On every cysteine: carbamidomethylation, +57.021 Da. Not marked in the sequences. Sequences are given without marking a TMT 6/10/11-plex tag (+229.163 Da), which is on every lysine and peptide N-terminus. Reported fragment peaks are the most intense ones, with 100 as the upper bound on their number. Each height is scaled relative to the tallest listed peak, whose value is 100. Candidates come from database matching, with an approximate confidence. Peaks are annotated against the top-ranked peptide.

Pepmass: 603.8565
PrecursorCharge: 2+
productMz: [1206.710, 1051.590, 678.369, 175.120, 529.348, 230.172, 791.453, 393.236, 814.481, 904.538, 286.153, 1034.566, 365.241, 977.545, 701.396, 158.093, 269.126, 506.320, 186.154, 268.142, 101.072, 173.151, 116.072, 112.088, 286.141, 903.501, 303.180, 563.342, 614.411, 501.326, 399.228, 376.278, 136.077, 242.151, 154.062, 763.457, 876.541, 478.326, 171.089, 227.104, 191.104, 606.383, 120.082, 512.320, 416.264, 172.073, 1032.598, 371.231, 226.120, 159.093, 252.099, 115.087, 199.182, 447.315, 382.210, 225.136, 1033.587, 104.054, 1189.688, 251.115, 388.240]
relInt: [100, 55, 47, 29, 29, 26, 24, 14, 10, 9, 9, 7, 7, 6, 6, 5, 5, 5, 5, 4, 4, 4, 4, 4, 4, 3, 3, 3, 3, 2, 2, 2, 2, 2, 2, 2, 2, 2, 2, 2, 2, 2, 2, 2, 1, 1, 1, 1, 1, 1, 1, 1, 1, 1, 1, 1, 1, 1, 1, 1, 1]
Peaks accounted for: y1 +R at 175.120, y2 +Q at 303.180, y3 +I at 416.264, y4 +L at 529.348, y6 +GD at 701.396, y7 +I at 814.481, b1 +Y at 393.236, b2 +I at 506.320, b3 +G at 563.342, b4 +D at 678.369, b5 +L at 791.453, b6 +I at 904.538, b7 +Q at 1032.598, y1-17 at 158.093, y2-17 at 286.153, y4-17 at 512.320, a1 at 365.241, a2 at 478.326, a5 at 763.457, a6 at 876.541, parent at 1206.710, int(IQ) at 242.151, int(IGD) at 286.141, int(IGDL) at 399.228, immonium Q at 101.072, immonium R-17 at 112.088, immonium Y at 136.077, whole tag at 230.172
Suggested sequence: YIGDLIQR [99%]
PTMs: only the fixed ones
Molecular formula: C52[13C]4H92N13[15N]O15
Calculated monoisotopic mass: 1205.6971 Da
Explained intensity: 73%
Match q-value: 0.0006
Protein: DNA-directed RNA polymerase subunit alpha (rpoA, Q0K645)
Position in protein: 275-282
Taxon: Cupriavidus necator
Neutral mass: 1205.698 Da
Specificity: one end was not made by the enzyme
Order taken from the database: none

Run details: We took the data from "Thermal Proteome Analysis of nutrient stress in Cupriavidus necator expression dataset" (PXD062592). The sample derives from Cupriavidus necator H16. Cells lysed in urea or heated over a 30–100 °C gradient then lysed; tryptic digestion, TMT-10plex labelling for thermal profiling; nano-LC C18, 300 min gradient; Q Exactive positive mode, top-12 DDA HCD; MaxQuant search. Experimental condition: strain: H16; material: cells. Protein cleavage by trypsin. Instrument used: Q Exactive. Fragment m/z values are singly charged equivalents where a charge could be assigned, and as recorded otherwise.